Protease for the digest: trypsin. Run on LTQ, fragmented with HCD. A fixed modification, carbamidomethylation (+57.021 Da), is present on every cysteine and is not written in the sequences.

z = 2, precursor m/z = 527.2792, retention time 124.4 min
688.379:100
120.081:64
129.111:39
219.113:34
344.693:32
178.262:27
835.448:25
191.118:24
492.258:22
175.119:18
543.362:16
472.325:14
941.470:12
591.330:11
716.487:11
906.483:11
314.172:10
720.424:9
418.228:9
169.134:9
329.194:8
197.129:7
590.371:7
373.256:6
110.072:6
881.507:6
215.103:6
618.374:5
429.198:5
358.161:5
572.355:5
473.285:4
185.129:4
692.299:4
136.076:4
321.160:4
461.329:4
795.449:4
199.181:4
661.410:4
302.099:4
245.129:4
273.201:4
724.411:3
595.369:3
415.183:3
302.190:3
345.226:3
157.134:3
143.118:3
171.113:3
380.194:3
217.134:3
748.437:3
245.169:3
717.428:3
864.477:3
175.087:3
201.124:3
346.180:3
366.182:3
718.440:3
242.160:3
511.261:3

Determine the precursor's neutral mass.
The expression (m/z − 1.00728) × 2 evaluates to 1052.544 Da.

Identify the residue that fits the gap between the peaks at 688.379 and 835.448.
The residue mass of phenylalanine (F) is 147.068, which matches the gap of 147.069.

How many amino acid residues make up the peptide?
The peptide is 9 residues long.

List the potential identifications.
FAFPVYGPR
Confidence: 99%

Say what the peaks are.
688.379 is y6, 120.081 is immonium F, 219.113 is b2, 344.693 is y6++, 835.448 is y7, 191.118 is a2, 492.258 is y4, 175.119 is y1, 591.330 is y5, 906.483 is y8, 418.228 is y7++, 169.134 is internal PV-CO, 329.194 is y3, 197.129 is internal PV, 136.076 is immonium Y, 245.129 is internal FP, 217.134 is internal FP-CO, 366.182 is b3

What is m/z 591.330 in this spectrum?
Ion y5 is the peak at m/z 591.330: the last 5 residues (VYGPR), charge 1+.

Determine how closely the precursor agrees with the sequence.
A theoretical m/z of 527.2795 puts the error at -0.5 ppm.

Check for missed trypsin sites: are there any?
None.